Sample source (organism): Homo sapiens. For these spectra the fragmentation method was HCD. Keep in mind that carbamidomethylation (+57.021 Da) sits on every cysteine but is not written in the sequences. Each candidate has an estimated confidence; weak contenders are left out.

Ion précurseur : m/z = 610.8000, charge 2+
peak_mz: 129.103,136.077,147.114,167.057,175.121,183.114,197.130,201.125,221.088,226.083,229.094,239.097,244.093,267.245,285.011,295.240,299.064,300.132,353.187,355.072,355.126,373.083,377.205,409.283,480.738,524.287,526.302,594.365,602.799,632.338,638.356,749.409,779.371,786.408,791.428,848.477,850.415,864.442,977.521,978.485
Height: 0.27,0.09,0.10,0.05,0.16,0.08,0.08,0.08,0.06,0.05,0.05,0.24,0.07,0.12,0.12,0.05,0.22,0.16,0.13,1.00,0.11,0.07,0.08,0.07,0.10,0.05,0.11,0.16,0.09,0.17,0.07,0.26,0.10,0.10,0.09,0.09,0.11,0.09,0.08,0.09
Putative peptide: ENEVTTAVTEK (90%)
Modifications: none
Chemical formula: C50H85N13O22
Matched intensity: 21%
Protein match: Epidermal growth factor receptor substrate 15 (EPS15, P42566)
Residues: 574-584
Protein's organism: Homo sapiens
Residues the ladder does not order: E1-N2, T5-V8, T9-E10
Ions assigned:
| m/z | ion |
|---|---|
| 129.10 | y1-H2O |
| 147.11 | y1 |
| 226.08 | b2-H2O |
| 244.09 | b2 |
| 355.13 | b3-H2O |
| 377.21 | y3 |
| 749.41 | y7 |
| 848.48 | y8 |
| 977.52 | y9 |